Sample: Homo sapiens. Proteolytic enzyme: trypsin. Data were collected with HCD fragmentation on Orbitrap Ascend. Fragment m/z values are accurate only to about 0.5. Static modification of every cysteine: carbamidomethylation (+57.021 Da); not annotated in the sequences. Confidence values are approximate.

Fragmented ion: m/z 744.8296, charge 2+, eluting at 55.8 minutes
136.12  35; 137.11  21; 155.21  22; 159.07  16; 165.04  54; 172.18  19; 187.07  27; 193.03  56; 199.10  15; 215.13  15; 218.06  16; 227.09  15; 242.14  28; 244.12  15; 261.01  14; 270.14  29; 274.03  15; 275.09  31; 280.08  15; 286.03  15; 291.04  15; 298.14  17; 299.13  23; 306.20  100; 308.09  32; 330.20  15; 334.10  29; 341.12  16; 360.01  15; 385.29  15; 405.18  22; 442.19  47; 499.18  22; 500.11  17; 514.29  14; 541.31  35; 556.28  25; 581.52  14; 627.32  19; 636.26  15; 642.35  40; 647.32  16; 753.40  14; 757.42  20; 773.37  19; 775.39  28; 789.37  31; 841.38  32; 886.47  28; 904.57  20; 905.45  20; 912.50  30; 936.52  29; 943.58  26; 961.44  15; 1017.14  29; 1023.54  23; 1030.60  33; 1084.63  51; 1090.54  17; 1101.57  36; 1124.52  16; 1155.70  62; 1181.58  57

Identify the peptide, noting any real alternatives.
FCGTSFFTVGDDK(+8.01) (prob. 0.99)

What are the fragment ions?
y1 = 155.21, y2 = 270.14, a2 = 280.08, b2 = 308.09, y3 = 385.29, y4 = 442.19, y5 = 541.31, y6 = 642.35, y7 = 789.37, y8 = 936.52, y9 = 1023.54, y10 = 1124.52, y11 = 1181.58

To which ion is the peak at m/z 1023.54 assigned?
The ion y9 accounts for m/z 1023.54: the last 9 residues (SFFTVGDDK), charge 1+.